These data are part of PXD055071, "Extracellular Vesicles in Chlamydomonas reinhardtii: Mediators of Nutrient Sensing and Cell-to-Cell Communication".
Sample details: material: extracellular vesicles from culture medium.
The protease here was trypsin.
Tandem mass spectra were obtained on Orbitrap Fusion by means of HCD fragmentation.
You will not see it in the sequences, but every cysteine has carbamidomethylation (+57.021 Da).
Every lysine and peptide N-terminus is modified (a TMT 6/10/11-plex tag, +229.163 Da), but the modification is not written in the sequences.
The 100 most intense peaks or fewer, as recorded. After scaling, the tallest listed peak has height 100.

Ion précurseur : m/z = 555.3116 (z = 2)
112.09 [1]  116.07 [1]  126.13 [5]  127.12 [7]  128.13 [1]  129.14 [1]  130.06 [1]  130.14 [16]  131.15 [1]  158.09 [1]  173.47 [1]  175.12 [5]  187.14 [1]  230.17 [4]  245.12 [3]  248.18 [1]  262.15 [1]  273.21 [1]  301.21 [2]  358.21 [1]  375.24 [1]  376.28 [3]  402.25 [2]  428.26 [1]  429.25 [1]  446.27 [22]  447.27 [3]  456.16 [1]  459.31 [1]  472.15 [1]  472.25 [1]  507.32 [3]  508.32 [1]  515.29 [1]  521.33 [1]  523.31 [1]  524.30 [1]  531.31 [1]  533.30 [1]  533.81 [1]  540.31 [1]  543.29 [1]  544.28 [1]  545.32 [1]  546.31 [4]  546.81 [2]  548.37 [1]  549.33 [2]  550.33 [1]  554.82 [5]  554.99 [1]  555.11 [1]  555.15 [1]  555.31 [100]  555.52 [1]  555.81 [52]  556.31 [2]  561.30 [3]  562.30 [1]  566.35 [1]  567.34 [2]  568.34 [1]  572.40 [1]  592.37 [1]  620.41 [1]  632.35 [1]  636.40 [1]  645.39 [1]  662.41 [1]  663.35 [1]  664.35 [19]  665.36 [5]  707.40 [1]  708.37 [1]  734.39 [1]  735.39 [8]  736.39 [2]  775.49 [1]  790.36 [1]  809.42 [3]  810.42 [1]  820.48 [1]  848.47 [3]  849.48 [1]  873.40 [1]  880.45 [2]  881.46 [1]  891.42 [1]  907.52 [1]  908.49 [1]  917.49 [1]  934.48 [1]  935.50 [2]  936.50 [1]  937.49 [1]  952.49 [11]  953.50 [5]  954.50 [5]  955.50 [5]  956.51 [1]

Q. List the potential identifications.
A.
#1 ATFN[Deamidated]ALSR 0.99

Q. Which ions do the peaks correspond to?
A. 112.09 imm. R-17; 126.13 tag reporter; 127.12 tag reporter; 128.13 tag reporter; 129.14 tag reporter; 130.14 tag reporter; 131.15 tag reporter; 158.09 y(1)-17; 175.12 y(1); 230.17 tag ion; 245.12 y(2)-17; 262.15 y(2); 273.21 a(1); 301.21 b(1); 358.21 y(3)-17; 375.24 y(3); 402.25 b(2); 428.26 y(4)-18; 429.25 y(4)-17; 446.27 y(4); 521.33 a(3); 531.31 b(3)-18; 543.29 y(5)-18; 544.28 y(5)-17; 546.31 precursor-18^2+; 546.81 precursor-18^2+ 13C; 549.33 b(3); 550.33 b(3) 13C; 555.31 precursor^2+; 555.81 precursor^2+ 13C; 561.30 y(5); 664.35 b(4); 665.36 b(4) 13C; 707.40 a(5); 708.37 y(6); 735.39 b(5); 736.39 b(5) 13C; 809.42 y(7); 810.42 y(7) 13C; 820.48 a(6); 848.47 b(6); 849.48 b(6) 13C; 907.52 a(7); 935.50 b(7); 936.50 b(7) 13C

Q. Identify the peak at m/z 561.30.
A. What appears at m/z 561.30 is y(5), namely the last 5 residues (NALSR), charge 1+.

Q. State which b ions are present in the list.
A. b1, b2, b3, b4, b5, b6 and b7.

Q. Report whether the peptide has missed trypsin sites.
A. No missed cleavages.